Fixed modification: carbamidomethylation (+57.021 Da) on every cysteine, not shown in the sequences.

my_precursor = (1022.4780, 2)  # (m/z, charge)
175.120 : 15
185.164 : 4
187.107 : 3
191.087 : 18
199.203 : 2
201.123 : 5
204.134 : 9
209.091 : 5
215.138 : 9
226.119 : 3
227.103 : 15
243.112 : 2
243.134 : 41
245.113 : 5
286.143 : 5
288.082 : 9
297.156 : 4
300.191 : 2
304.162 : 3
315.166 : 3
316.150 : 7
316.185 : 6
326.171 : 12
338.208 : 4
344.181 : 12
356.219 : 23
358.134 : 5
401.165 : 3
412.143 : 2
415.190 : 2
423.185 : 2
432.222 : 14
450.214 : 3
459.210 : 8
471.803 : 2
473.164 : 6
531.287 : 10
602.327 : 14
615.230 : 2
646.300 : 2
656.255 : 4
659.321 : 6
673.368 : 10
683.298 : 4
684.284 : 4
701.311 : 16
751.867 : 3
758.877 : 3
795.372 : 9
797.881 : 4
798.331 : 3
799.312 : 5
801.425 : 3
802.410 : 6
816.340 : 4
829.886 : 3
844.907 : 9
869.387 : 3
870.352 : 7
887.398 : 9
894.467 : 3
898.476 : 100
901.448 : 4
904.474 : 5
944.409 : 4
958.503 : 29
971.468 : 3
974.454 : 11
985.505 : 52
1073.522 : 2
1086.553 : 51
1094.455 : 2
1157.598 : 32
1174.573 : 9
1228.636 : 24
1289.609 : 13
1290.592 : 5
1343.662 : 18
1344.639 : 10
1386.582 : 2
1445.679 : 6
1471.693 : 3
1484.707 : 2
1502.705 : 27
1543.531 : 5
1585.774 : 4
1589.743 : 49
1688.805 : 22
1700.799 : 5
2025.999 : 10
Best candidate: [Acetyl]-TTVDNQDAATSPGAAAVQER
P(correct): 0.99
Modifications: acetylation on the N-terminus
Molecular formula: C82H134N26O35
Precursor mass error: -4.4 ppm
Share of listed intensity explained: 53%
Bonds covered: 17 of 19
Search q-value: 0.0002
From protein: D-alanine--poly(Phosphoribitol) ligase subunit 2 (dltC, A0ABY3YYK3)
Organism: Streptomyces rimosus
Neutral mass: 2042.941 Da
Peak annotations: y1 at 175.120, internal TV at 201.123, internal PGA at 226.119, b2-H2O at 227.103, b2 at 245.113, internal TSP at 286.143, internal PGAA at 297.156, y2 at 304.162, internal TVD at 316.150, a3 at 316.185, b3-H2O at 326.171, b3 at 344.181, internal DNQ at 358.134, y3-NH3 at 415.190, y3 at 432.222, b4 at 459.210, internal DNQD at 473.164, y4 at 531.287, y5 at 602.327, y6 at 673.368, b6-H2O at 683.298, b6-NH3 at 684.284, b6 at 701.311, b7-H2O at 798.331, b7-NH3 at 799.312, y8 at 801.425, b7 at 816.340, b8-NH3 at 870.352, y9 at 898.476, y10 at 985.505, y11 at 1086.553, y12 at 1157.598, y13 at 1228.636, y14 at 1343.662, y15 at 1471.693, y16 at 1585.774, y17 at 1700.799

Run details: The sample comes from Streptomyces rimosus subsp. rimosus. Sample details: material: cells. Protease used: trypsin. Spectrometer: Q Exactive HF. Note that fragments of known charge are reported as if singly charged.